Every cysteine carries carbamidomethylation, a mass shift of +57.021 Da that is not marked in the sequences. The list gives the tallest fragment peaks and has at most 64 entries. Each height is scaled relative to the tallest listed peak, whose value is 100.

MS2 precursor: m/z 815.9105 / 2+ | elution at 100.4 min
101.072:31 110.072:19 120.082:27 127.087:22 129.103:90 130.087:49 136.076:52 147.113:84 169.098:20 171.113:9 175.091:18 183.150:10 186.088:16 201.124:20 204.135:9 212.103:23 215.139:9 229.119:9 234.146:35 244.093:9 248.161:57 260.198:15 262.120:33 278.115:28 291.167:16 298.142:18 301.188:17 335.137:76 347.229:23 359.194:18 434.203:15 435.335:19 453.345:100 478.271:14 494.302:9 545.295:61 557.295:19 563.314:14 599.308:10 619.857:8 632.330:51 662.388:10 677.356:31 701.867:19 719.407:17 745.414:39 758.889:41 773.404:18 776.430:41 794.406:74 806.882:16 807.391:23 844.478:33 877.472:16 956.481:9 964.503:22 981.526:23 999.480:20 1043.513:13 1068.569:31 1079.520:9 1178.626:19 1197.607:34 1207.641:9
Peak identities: [(110.072, "imm. H"), (129.103, "y1-H2O"), (130.087, "y1-NH3"), (136.076, "imm. Y"), (147.113, "y1"), (169.098, "internal-PA"), (201.124, "internal-LS"), (229.119, "internal-VE"), (248.161, "y2"), (278.115, "b2"), (298.142, "internal-PAE"), (335.137, "b3"), (359.194, "y3-H2O"), (434.203, "b4"), (545.295, "y5"), (599.308, "y11++"), (632.330, "y6"), (677.356, "y13++"), (745.414, "y7"), (758.889, "y14++"), (807.391, "prec-NH3++"), (844.478, "y8"), (964.503, "y9-NH3"), (981.526, "y9"), (999.480, "b9"), (1068.569, "y10"), (1197.607, "y11")]
Ranked matches:
1. (+43.01)-AYGVESHVLSPAETK (prob. 99%)
Mods: carbamylation on the N-terminus | Calculated monoisotopic mass: 1629.7999 Da | Cleavages seen: 12 of 14 | Taxon: Homo sapiens | Observed mass: 1629.806 Da | Order taken from the database: P11-E13

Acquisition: The biological source of the sample is Homo sapiens. Sample conditions: method: Q Exactive, LC-MS/MS. Enzymatic digestion was performed using trypsin. Fragmentation mode: HCD.